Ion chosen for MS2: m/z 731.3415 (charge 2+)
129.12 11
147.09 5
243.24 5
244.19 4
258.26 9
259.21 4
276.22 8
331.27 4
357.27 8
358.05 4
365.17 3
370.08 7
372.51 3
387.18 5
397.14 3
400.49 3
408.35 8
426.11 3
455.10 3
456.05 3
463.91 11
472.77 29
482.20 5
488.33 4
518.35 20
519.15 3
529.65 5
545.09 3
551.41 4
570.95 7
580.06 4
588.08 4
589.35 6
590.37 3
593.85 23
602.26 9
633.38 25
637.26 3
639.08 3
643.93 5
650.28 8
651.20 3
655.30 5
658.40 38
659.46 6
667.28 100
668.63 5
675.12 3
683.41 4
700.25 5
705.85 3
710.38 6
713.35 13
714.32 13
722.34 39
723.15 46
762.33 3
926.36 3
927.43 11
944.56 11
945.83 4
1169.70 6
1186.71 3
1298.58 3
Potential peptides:
1. ERREEEDIEEK [firm, 99%]
Calculated monoisotopic mass: 1460.6743 Da; Share of listed intensity explained: 60%; Backbone bonds with an ion: 6 of 10; Protein match: Protein diaphanous homolog 3 (DIAPH3, Q9NSV4); Precursor neutral mass: 1460.668 Da; Order taken from the database: R2-E5, I8-E9
Labelled peaks:
m/z 667.28: y10^2+
m/z 722.34: precursor-H2O^2+
m/z 658.40: b10^2+
m/z 472.77: b7^2+
m/z 633.38: y5
m/z 593.85: b9^2+
m/z 518.35: y4
m/z 463.91: b7-H2O^2+
m/z 944.56: b7
m/z 129.12: y1-H2O
m/z 927.43: b7-NH3
m/z 258.26: a2
m/z 276.22: y2
m/z 1169.70: b9-NH3
m/z 147.09: y1
m/z 387.18: y3-H2O
m/z 700.25: b5
m/z 683.41: b5-NH3
m/z 1186.71: b9
m/z 762.33: y6
m/z 1298.58: b10-NH3
m/z 926.36: b7-H2O
m/z 519.15: y4 isotope

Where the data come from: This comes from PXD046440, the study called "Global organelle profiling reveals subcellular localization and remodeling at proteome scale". The study covers Homo sapiens and Human coronavirus OC43. Sample conditions: strain: HEK293; material: cells. For digestion, trypsin was used. The spectra come from Orbitrap Fusion Lumos, and fragmentation was by HCD. The fragment scans are low resolution (about ±0.5 m/z).